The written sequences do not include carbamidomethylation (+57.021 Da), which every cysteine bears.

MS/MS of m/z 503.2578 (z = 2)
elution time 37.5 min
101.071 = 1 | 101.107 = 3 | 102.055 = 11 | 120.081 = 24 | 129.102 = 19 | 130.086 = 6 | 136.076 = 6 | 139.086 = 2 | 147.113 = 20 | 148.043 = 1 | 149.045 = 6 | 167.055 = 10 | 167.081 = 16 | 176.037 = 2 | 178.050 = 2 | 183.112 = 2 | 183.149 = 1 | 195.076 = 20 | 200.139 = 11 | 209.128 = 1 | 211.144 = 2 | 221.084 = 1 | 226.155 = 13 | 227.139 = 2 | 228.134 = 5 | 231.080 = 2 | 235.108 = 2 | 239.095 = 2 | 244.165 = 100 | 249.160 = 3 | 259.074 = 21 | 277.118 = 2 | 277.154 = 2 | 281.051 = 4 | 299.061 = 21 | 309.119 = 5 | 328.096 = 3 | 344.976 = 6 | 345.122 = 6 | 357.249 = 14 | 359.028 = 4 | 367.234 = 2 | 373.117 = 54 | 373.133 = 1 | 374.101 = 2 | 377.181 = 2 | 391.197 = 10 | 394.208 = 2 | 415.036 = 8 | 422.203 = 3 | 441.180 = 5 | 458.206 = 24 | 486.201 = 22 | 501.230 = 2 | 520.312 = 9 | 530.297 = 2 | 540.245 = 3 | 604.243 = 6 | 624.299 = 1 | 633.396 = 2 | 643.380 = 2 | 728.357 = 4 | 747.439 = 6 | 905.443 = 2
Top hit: [-17.0265]-QM[+15.9949]NLYIPK [99%]
Formula: C46H72N10O13S | Monoisotopic mass: 1004.5001 Da | Error: +0.9 ppm | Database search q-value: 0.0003 | Organism: Mus musculus | Neutral mass: 1004.501 Da | Residues the ladder does not order: Q1-M2
Peak annotations: 101.071 = imm(Q), 101.107 = imm(K), 129.102 = y1-H2O, 130.086 = y1-NH3, 136.076 = imm(Y), 147.113 = y1, 183.149 = int. IP-CO, 195.076 = b2-CH4SO, 200.139 = int. NL-CO, 211.144 = int. IP, 226.155 = y2-H2O, 227.139 = y2-NH3, 228.134 = int. NL, 231.080 = a2, 244.165 = y2, 249.160 = int. LY-CO, 259.074 = b2, 277.154 = int. LY, 309.119 = b3-CH4SO, 345.122 = a3, 357.249 = y3, 373.117 = b3, 391.197 = int. NLY, 422.203 = b4-CH4SO, 458.206 = a4, 486.201 = b4, 520.312 = y4, 633.396 = y5, 747.439 = y6

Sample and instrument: Sample origin: Mus musculus. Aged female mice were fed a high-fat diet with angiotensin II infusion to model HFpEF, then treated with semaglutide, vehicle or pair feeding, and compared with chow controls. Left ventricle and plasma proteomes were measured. The sample: material: blood plasma. Proteolysis: trypsin. Peptide fragmentation: HCD.